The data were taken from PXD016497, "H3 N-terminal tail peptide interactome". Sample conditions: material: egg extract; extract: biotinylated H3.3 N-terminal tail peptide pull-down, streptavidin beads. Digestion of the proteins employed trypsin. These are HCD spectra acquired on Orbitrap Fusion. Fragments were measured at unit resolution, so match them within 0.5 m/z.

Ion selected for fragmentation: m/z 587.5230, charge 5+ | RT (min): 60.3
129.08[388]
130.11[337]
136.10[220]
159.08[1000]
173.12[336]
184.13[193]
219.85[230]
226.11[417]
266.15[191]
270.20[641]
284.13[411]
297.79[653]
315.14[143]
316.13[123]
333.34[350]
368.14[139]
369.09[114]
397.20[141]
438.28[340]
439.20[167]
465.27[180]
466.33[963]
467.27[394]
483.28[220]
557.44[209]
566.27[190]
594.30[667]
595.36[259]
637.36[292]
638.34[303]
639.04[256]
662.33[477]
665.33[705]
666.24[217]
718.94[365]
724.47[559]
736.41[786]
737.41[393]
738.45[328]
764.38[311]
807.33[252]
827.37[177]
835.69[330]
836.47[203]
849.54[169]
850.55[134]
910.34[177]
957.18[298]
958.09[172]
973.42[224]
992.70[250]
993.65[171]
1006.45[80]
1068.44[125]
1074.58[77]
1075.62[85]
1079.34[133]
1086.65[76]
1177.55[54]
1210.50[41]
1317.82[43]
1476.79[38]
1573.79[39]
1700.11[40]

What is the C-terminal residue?
Lysine, symbol K.

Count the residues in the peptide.
Its length is 26 residues.

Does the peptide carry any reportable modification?
No, none.

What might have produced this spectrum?
RIPVQAVWAGWGHASENPKLPELLHK 99%

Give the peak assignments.
159.08: imm W; 466.33: b4; 736.41: y6; 665.33: b6; 594.30: b5; 297.79: b5++; 270.20: b2; 662.33: y18+++; 284.13: y2; 467.27: b4 isotope; 737.41: y6 isotope; 129.08: a1 or y1-H2O; 333.34: b6++; 438.28: a4; 835.69: y15++; 764.38: b7; 638.34: y17+++; 957.18: y17++; 637.36: a6; 595.36: b5 isotope; 807.33: y14++; 992.70: y18++; 136.10: b2++; 666.24: b6 isotope; 557.44: y15+++; 184.13: b3++; 266.15: y2-H2O; 566.27: a5; 849.54: y7; 397.20: y3; 1074.58: y9; 1317.82: y11

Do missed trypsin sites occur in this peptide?
2, after R1 and K19.

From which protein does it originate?
acetyl-CoA carboxylase (acaca.S, A0A1L8H7I7), residues 199 to 224 (shared; other genes: 2).

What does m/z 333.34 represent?
Assignment for m/z 333.34: b6++, i.e. the first 6 residues (RIPVQA), charge 2+.

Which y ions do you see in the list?
y2, y3, y6, y7, y9, y11, y14, y15, y17 and y18.